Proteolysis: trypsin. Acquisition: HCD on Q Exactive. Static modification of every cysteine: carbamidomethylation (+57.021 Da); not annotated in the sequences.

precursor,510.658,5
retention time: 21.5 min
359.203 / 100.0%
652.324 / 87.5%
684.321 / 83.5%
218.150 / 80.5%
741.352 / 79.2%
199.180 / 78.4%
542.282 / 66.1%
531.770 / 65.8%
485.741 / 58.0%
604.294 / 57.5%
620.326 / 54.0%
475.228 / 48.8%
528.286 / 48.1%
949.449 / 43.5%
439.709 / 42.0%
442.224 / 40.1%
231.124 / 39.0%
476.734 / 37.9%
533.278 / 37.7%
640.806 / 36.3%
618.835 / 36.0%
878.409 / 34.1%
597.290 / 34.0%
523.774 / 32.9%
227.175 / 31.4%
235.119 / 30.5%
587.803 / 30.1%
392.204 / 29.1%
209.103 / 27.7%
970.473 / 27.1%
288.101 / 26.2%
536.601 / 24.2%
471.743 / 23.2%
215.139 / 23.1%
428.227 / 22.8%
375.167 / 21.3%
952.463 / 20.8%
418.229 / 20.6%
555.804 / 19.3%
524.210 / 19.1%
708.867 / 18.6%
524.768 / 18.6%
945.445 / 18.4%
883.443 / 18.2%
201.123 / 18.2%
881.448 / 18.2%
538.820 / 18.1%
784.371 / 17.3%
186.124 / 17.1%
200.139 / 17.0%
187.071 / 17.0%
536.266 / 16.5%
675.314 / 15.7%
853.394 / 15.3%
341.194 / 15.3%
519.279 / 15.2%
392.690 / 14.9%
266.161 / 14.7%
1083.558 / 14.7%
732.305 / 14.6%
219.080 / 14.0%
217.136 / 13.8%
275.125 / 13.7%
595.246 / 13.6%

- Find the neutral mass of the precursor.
  The neutral mass is 2548.254 Da, from (m/z − 1.00728) × 5.

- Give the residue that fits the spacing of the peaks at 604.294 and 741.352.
  With a residue mass of 137.059, histidine (H) matches the gap of 137.058.

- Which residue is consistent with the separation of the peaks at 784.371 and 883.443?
  Gap of 99.072 observed, consistent with residue mass 99.068 for valine (V).

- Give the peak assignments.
  - y_2 +AK, 218.150
- y_4 +AE, 418.229
- y_6 +GE, 604.294
- y_7 +H, 741.352
- y_8 +H, 878.409
- y_8^2, 439.709
- y_9 +A, 949.449
- y_9^2, 475.228
- y_10^2 +I, 531.770
- y_11^2 +M, 597.290
- y_12^2 +S, 640.806
- y_13^2 +S, 684.321
- b_7, 784.371
- b_7^2, 392.690
- b_8 +V, 883.443
- b_8^2, 442.224
- b_9 +S, 970.473
- b_9^2, 485.741
- b_10 +L, 1083.558
- b_10^2, 542.282
- y_2-18, 200.139
- y_2-17, 201.123
- y_13-18^2, 675.314
- b_4-18, 392.204
- b_6-18, 652.324
- b_9-18, 952.463
- b_9-18^2, 476.734
- b_10-18^2, 533.278
- GK internal, 186.124
- GE internal, 187.071
- AH internal, 209.103
- SM internal, 219.080
- HP internal, 235.119
- KH internal, 266.161
- HH internal, 275.125
- PYN internal, 375.167

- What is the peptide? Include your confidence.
  SGKHPYNVSLVSSMIAHHGEAEAK, almost certain

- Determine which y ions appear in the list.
  y2, y4, y6, y7, y8, y9, y10, y11, y12 and y13.

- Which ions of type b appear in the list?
  b7, b8, b9 and b10.

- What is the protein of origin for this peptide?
  Iron(III) ABC transporter, periplasmic iron-compound-binding protein (fbpA, B6EL20), residues 158 to 181.